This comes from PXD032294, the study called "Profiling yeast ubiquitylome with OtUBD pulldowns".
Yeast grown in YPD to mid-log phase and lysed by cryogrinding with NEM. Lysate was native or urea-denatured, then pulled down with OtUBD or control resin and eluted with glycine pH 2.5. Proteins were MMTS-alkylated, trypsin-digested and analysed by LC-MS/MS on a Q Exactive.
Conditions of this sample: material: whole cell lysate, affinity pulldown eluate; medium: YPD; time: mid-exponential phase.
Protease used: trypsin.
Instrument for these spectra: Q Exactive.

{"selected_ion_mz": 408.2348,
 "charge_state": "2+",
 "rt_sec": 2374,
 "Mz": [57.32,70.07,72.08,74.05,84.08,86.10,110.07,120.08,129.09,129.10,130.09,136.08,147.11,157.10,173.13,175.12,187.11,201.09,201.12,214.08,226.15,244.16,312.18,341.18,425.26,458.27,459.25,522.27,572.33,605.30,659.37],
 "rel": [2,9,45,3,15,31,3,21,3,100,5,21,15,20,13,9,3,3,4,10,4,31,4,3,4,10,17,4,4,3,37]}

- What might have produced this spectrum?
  {"GVSITNPK": "99%"}

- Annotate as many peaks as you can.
  m/z 70.07: imm(P)
m/z 72.08: imm(V)
m/z 84.08: imm(K-NH3)
m/z 86.10: imm(L/I)
m/z 129.10: a2
m/z 130.09: y1-NH3
m/z 147.11: y1
m/z 157.10: b2
m/z 173.13: internal SI-CO
m/z 187.11: internal VS
m/z 201.12: internal SI
m/z 226.15: y2-H2O
m/z 244.16: y2
m/z 341.18: y3-NH3
m/z 459.25: y4
m/z 572.33: y5
m/z 659.37: y6

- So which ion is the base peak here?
  That's a2 at m/z 129.10, in other words the first 2 residues (GV), charge 1+, minus CO.